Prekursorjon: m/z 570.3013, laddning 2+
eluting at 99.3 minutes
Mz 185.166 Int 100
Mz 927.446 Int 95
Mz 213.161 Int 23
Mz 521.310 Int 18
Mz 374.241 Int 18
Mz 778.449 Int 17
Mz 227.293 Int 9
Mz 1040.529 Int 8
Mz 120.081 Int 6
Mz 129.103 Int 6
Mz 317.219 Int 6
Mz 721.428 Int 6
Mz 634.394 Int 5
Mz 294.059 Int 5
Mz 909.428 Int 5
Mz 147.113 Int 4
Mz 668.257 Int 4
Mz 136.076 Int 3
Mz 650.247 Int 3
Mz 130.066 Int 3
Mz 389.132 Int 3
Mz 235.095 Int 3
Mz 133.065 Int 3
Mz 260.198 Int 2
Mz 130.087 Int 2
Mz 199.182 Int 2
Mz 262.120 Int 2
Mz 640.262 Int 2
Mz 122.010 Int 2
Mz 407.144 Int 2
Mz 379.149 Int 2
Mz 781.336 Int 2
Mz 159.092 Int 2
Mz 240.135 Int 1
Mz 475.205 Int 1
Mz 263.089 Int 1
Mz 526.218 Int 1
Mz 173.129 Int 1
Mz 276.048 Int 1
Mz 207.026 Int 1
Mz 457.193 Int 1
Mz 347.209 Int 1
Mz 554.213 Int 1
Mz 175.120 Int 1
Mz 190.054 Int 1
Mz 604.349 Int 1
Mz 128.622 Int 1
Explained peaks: 147.113 = y1 +K, 260.198 = y2 +L, 317.219 = y3 +G, 374.241 = y4 +G, 521.310 = y5 +F, 634.394 = y6 +L, 721.428 = y7 +S, 778.449 = y8 +G, 927.446 = y9 +C(+45.99), 1040.529 = y10 +I, 213.161 = b2 +VI, 129.103 = y1-H2O, 130.087 = y1-NH3, 909.428 = y9-H2O, 185.166 = a2, 207.026 = internal C(+45.99)G, 235.095 = internal IC(+45.99)-CO, 262.120 = internal FGG, 263.089 = internal IC(+45.99), 276.048 = internal C(+45.99)GS-H2O, 294.059 = internal C(+45.99)GS, 407.144 = internal IC(+45.99)GS, 120.081 = imm. F
Best candidate: VIC(+45.99)GSLFGGLK
Probability: 0.99
Modifications: methylthio (MMTS) blocking on C3; Intensity explained: 87%; Bonds covered: 10 of 10; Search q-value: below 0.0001; Neutral mass: 1138.588 Da; Order taken from the database: none

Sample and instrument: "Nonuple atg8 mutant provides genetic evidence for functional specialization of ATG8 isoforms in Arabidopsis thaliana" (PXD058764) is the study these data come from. The sample under study is from Arabidopsis thaliana. Sample conditions: strain: Col-0; material: seedlings, 7-day-old; extract: streptavidin pull-down of biotinylated proteins, on-bead trypsin digest. The enzyme used for digestion was trypsin. Run on Orbitrap Exploris 480, fragmented with HCD.